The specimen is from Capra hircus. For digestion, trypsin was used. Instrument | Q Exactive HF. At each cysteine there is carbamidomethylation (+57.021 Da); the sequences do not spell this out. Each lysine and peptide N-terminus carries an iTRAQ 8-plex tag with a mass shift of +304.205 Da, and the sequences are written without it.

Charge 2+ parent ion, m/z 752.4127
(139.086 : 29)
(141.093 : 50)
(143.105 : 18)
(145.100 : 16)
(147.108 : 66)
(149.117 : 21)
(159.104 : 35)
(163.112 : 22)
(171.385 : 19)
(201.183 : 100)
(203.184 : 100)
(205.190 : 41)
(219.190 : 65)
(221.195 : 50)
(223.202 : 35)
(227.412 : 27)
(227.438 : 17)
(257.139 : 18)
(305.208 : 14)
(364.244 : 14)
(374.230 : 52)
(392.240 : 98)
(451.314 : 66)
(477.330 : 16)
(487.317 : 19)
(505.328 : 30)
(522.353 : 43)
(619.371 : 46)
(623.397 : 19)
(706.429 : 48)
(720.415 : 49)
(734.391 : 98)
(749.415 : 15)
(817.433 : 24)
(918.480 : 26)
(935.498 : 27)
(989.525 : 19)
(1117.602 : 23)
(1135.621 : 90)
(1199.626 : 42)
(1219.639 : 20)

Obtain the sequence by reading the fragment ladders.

Converting the precursor at m/z 752.4127 (2+) to neutral mass gives 1502.811 Da.

y ladder (C-terminus first), start = water + proton (19.018):
y1 451.314: +432.296 = K(+304.21)
y2 522.353: +71.039 = A
y3 623.397: +101.044 = T
MH+ minus the last y ion: 880.42 = a gap (residues unknown)

Start at 1.007 (a proton) and follow the b series from the N-terminus:
b1 392.240: +391.233 = S with the terminal +304.21
b2 505.328: +113.088 = L/I
b3 619.371: +114.043 = N
b4 734.391: +115.020 = D

b 734.391 plus y 623.397 differs from the neutral mass plus two protons by 147.04 = M(+15.99)

Match = SLNDM(+15.99)TAK, mass (calc.) = 1502.822 Da. Telling L from I takes more than these masses.

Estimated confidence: 99%
Matched peaks:
392.240  b(1)
734.391  b(4)
451.314  y(1)
720.415  parent-CH4SO(2+)
706.429  y(4)-CH4SO
619.371  b(3)
522.353  y(2)
505.328  b(2)
935.498  y(6)-CH4SO
918.480  b(6)-CH4SO
817.433  b(5)-CH4SO
487.317  b(2)-H2O
623.397  y(3)
477.330  a(2)
305.208  whole tag
364.244  a(1)